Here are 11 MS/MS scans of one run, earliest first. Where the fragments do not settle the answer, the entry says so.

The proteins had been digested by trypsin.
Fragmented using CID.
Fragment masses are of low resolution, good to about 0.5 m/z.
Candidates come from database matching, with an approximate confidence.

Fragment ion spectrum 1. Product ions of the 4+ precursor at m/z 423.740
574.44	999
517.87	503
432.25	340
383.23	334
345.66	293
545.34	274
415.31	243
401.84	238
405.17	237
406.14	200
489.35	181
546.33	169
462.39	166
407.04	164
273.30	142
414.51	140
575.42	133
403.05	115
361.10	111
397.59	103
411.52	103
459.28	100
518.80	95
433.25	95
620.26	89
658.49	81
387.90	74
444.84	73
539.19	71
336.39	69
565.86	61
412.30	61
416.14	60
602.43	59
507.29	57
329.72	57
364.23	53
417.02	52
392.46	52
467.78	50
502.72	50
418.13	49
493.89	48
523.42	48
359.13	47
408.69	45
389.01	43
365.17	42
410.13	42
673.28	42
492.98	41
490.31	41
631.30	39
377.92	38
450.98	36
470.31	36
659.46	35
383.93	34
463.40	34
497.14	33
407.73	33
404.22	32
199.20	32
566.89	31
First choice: (+57.02)-AGRHC(+57.02)AVPQLIATLK (confidence 30%); or AGRH(+57.02)C(+57.02)AVPQLIATLK (confidence 5%)
The doubt is over which residue is modified.
Fragment annotation for the first candidate:
361.10  y(3)
432.25  y(4)
545.34  y(5)
273.30  y(5)^2+
658.49  y(6)
405.17  b(7)^2+
517.87  b(9)^2+
345.66  b(9)^3+
574.44  b(10)^2+
383.23  b(10)^3+
433.25  y(4) isotope
659.46  y(6) isotope

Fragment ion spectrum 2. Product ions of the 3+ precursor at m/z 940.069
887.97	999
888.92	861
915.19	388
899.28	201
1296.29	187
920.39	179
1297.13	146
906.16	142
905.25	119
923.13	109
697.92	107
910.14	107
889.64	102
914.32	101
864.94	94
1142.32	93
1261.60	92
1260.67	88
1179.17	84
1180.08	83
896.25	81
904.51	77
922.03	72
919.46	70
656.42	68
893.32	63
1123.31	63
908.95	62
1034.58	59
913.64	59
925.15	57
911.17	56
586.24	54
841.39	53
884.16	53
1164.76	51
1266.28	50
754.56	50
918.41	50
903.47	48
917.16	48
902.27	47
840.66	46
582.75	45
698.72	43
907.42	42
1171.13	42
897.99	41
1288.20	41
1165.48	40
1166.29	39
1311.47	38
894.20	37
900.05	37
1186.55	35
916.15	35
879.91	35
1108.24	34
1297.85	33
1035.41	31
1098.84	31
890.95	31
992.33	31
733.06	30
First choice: (+57.02)-GLAYC(+57.02)ETHYNQLFGDVC(+57.02)FHC(+57.02)NR (confidence 65%)
Fragment annotation:
586.24  y(4)
893.32  y(6)
992.33  y(7)
1311.47  y(10)
915.19  y(14)^2+
1179.17  y(18)^2+
1260.67  y(19)^2+
1296.29  y(20)^2+
697.92  b(11)^2+
914.32  b(15)^2+
905.25  b(15)-18^2+ or b(15)-17^2+
894.20  y(6) isotope

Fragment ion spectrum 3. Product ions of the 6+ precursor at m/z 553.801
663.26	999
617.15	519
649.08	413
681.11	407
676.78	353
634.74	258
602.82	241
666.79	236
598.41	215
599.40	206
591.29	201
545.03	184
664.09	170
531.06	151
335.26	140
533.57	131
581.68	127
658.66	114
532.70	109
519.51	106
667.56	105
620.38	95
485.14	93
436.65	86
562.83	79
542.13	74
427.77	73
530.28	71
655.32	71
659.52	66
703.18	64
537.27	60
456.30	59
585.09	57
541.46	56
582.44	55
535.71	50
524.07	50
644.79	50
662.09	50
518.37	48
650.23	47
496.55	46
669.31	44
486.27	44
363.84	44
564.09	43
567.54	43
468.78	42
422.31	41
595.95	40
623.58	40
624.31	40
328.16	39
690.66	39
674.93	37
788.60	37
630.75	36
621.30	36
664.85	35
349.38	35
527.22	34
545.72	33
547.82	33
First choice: KVADALANAAGHLDDLPGALSALSDLH(+57.02)AHKLR (confidence 15%); or KVADALANAAGHLDDLPGALSALSDLHAH(+57.02)KLR (confidence 5%); or KVADALANAAGHLDDLPGALSALSD(+57.02)LHAHKLR (confidence 5%)
The doubt is over which residue is modified.
Fragment annotation for the first candidate:
485.14  b(5)
598.41  b(6)
669.31  b(7)
335.26  b(7)^2+
617.15  b(13)^2+

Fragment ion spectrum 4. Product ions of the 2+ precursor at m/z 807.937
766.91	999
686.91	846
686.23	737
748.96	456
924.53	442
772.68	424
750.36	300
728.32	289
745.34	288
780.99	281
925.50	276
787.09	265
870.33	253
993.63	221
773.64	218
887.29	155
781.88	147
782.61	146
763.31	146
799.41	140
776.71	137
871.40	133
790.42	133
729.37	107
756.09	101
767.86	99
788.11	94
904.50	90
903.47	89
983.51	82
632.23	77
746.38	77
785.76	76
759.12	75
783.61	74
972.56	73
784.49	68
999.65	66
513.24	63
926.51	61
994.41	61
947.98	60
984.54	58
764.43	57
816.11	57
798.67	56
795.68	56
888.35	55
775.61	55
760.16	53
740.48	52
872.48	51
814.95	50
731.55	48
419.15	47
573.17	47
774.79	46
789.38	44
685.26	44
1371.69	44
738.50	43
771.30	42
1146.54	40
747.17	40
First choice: (+57.02)-GEPQYLAAPLVMLR (confidence 70%)
Fragment annotation:
419.15  y(3)
728.32  y(6)
799.41  y(7)
983.51  y(9)
1146.54  y(10)
1371.69  y(12)
686.23  y(12)^2+
632.23  b(5)
745.34  b(6)
887.29  b(8)
870.33  y(8) or b(8)-17
729.37  y(6) isotope
746.38  b(6) isotope
888.35  b(8) isotope
984.54  y(9) isotope

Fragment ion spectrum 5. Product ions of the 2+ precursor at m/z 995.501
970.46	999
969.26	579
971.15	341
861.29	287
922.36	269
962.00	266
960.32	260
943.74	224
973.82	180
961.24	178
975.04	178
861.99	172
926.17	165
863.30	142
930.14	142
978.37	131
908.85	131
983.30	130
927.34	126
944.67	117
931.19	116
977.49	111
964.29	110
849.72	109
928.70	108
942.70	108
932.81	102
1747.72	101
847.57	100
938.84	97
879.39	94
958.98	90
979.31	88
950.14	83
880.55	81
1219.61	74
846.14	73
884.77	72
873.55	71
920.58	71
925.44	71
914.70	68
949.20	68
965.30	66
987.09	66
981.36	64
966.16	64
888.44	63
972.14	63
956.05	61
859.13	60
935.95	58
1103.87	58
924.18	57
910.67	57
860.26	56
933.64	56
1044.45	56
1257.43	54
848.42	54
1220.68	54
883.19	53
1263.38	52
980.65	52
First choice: (+57.02)-FLDGNELTLADC(+57.02)NLLPK (confidence 35%)
Fragment annotation: nothing assigned

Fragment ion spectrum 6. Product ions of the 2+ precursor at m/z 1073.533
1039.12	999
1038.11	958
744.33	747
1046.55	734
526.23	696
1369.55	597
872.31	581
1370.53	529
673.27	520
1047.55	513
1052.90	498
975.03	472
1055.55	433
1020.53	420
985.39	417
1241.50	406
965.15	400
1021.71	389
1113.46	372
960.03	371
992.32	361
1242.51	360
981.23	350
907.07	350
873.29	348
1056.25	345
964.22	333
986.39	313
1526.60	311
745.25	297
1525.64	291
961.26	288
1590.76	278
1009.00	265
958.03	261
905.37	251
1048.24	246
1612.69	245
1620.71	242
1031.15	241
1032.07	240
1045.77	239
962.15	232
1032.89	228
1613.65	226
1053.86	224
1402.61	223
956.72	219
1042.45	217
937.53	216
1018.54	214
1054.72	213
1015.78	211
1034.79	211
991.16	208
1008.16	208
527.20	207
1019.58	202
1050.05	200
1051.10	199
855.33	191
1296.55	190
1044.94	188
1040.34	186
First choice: FAN(+0.98)SLSGVQQQLQAFSTYR (confidence 65%); or FANSLSGVQ(+0.98)QQLQAFSTYR (confidence 20%)
The doubt is over which residue is modified.
Fragment annotation for the first candidate:
526.23  y(4)
673.27  y(5)
744.33  y(6)
872.31  y(7)
985.39  y(8)
1113.46  y(9)
1241.50  y(10)
1369.55  y(11)
1525.64  y(13)
1612.69  y(14)
907.07  y(16)^2+
905.37  b(9)
1402.61  b(13)
1620.71  b(15)
855.33  y(7)-17
527.20  y(4) isotope
745.25  y(6) isotope
873.29  y(7) isotope
986.39  y(8) isotope
1242.51  y(10) isotope
1370.53  y(11) isotope
1526.60  y(13) isotope
1613.65  y(14) isotope

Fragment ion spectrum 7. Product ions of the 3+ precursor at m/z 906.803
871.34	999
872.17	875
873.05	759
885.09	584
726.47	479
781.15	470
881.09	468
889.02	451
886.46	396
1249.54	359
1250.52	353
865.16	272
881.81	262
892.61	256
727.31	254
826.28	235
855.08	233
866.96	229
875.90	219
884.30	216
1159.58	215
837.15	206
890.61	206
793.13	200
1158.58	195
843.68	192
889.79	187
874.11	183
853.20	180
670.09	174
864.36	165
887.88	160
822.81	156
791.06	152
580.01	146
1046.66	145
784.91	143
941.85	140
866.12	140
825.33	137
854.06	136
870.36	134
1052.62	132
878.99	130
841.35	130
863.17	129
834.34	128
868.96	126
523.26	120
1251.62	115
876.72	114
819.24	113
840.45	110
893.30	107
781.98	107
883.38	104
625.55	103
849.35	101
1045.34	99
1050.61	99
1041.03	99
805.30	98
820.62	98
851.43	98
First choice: (+57.02)-FRENVQDVLPTLPNPDDYFLLR (confidence 30%)
Fragment annotation:
826.28  y(6)
1249.54  y(10)
781.15  y(13)^2+
1045.34  b(8)
523.26  b(8)^2+
1158.58  b(9)
580.01  b(9)^2+
1159.58  b(19)^2+
726.47  b(12)-18^2+
1250.52  y(10) isotope

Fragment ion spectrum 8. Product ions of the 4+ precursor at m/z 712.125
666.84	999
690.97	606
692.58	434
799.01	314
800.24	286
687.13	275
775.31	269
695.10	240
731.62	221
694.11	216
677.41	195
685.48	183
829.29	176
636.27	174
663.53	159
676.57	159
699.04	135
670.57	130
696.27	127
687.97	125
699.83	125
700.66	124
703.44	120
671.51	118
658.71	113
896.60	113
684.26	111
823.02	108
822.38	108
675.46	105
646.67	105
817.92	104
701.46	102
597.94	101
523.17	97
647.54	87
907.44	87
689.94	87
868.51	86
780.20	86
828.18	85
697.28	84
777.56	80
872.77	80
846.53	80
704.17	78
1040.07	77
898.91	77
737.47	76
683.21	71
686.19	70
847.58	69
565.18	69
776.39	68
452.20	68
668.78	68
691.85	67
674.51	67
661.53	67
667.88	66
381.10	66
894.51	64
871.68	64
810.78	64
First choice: (+57.02)-RGIHC(+57.02)AIDASQTPDIVFASILAAFSK (confidence 40%); or MVVASDKDGQPVTAEDLGVTGALTVLMK (confidence 5%); or RGIH(+57.02)C(+57.02)AIDASQTPDIVFASILAAFSK (confidence 5%)
Fragment annotation for the first candidate:
381.10  y(3)
452.20  y(4)
523.17  y(5)
636.27  y(6)
907.44  y(9)
690.97  y(13)^2+
896.60  b(16)^2+
799.01  b(22)^3+
1040.07  b(19)-18^2+

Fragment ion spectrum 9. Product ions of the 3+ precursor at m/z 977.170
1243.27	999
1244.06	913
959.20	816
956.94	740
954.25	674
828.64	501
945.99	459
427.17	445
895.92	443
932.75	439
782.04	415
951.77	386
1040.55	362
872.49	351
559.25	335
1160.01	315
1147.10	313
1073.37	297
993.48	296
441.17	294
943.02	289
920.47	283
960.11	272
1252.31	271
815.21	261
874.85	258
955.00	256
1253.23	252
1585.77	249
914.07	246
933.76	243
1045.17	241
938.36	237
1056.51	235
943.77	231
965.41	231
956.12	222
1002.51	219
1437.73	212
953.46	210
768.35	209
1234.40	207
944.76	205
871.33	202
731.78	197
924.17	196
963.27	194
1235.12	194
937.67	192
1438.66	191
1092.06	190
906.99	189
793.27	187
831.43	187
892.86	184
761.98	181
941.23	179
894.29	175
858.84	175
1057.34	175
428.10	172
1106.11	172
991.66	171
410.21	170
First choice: unidentified

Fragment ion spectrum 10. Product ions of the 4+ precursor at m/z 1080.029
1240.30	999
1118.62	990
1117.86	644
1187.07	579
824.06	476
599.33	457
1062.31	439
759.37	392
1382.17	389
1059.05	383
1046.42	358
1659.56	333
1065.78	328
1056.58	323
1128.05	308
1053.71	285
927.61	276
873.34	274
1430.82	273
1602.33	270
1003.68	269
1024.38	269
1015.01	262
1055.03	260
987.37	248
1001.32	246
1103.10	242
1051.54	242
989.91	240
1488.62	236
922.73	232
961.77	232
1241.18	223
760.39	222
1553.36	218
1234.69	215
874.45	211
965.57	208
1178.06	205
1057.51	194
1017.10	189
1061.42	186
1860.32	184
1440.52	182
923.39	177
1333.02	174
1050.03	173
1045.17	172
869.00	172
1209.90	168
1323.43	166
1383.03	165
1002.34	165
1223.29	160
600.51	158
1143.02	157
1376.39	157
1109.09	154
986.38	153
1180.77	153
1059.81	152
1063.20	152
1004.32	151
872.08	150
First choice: FLGPEIFFHPEFANPDFTQ(+0.98)PISEVVDEVIQNC(+57.02)PIDVR (confidence 25%); or FLGPEIFFHPEFANPDFTQPISEVVDEVIQNC(+57.02)PIDVR at M+1 (confidence 20%); or FLGPEIFFHPEFAN(+0.98)PDFTQPISEVVDEVIQNC(+57.02)PIDVR (confidence 15%); or FLGPEIFFHPEFANPDFTQPISEVVDEVIQN(+0.98)C(+57.02)PIDVR (confidence 10%)
Fragment annotation for the first candidate:
599.33  y(5)
759.37  y(6)
873.34  y(7)
1001.32  y(8)
824.06  b(14)^2+
1003.68  b(17)^2+
1118.62  b(19)^2+
1430.82  b(25)^2+
1488.62  b(26)^2+
1602.33  b(28)^2+
1860.32  b(32)^2+
1045.17  b(18)-18^2+
600.51  y(5) isotope
760.39  y(6) isotope
1002.34  y(8) isotope

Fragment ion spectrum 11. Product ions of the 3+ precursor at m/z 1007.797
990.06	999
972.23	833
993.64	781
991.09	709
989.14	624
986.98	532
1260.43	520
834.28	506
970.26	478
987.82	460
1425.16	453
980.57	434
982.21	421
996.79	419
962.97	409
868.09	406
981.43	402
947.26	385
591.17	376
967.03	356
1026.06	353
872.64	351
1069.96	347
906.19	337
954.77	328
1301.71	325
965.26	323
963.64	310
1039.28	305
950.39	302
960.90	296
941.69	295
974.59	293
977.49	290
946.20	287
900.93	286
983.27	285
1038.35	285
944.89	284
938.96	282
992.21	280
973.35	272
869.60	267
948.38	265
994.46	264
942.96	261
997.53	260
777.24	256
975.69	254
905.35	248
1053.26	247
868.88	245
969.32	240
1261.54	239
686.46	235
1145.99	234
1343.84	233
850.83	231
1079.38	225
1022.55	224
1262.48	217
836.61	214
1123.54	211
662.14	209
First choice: (+57.02)-YDQATDTILTVTENIFSSMGDAGEMVR (confidence 35%)
Fragment annotation:
591.17  y(5)
662.14  y(6)
777.24  y(7)
834.28  y(8)
872.64  y(16)^2+
1343.84  y(25)^2+
965.26  y(9) or b(8)